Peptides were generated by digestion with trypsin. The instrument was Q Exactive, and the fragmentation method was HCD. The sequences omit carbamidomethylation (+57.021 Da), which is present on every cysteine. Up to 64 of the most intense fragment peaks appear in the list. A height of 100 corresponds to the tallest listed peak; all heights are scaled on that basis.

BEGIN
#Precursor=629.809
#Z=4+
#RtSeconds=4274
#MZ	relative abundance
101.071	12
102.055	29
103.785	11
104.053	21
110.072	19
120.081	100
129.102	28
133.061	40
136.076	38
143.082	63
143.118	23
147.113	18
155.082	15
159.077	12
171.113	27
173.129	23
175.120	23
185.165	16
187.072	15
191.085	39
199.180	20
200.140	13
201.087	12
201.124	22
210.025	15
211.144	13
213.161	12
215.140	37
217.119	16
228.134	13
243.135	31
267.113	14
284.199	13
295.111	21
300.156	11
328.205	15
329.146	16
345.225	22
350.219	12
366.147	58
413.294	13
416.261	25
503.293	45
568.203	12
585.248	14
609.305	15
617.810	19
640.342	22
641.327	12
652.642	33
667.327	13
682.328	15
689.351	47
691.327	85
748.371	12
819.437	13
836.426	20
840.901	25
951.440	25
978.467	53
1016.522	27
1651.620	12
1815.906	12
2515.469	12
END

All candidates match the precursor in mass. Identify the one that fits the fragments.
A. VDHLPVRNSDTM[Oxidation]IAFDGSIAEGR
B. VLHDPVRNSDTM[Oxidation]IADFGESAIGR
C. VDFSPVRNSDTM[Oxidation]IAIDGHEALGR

VLHDPVRNSDTM[Oxidation]IADFGESAIGR, option B.

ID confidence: 99%
Fragment matches: 175.12: y1 | 345.23: y3 | 416.26: y4 | 503.29: y5 | 689.35: y7 | 836.43: y8 | 951.44: y9 | 213.16: b2 | 350.22: b3 | 617.81: b11^2 | 691.33: b12^2 | 840.90: b15^2 | 609.31: b11-NH3^2 | 682.33: b12-H2O^2 | 185.17: a2 | 300.16: int IAD | 102.06: imm. E | 104.05: imm. M | 110.07: imm. H | 120.08: imm. F